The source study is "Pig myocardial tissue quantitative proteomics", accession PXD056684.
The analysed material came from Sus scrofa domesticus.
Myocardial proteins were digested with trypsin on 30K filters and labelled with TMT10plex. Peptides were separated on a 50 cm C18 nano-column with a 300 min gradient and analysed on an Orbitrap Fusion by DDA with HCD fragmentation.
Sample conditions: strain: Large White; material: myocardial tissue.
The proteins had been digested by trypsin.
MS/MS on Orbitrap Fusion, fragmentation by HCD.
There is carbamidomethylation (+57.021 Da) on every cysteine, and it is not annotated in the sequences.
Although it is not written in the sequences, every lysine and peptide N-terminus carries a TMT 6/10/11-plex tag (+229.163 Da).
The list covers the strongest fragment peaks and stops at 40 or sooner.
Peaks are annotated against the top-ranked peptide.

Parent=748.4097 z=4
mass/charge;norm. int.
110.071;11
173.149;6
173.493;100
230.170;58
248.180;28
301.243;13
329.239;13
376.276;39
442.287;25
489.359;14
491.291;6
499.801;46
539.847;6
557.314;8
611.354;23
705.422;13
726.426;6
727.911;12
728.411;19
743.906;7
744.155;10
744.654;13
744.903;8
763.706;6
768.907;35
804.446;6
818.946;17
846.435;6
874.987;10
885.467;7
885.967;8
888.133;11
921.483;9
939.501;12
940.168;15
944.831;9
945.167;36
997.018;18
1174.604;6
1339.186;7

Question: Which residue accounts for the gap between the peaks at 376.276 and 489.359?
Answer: The gap amounts to 113.083; the matching residue is leucine or isoleucine (L/I) at residue mass 113.084.

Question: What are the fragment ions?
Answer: 110.071: immonium H | 230.170: cleaved tag | 301.243: a1 | 329.239: b1 | 376.276: y1 | 442.287: y5^2 | 489.359: y2 | 491.291: y6-NH3^2 | 499.801: y6^2 | 557.314: y7^2 | 611.354: b6^2 | 727.911: y10^2 | 728.411: y10^2 M+1 | 743.906: precursor-H2O^4 | 744.155: precursor-NH3^4 | 768.907: b9^2 | 874.987: b11^2 | 885.467: y13^2 | 885.967: y13^2 M+1 | 888.133: y18^3 | 939.501: b12^2 | 997.018: b13^2 | 1174.604: b16-NH3^2

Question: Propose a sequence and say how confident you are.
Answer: VSWFKDEADVLEDDRTHIK
Certainty: very strong, 99%
Could also be: none in contention

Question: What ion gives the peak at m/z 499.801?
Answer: m/z: 499.801 | Ion: y6^2 | Description: the last 6 residues (DRTHIK), charge 2+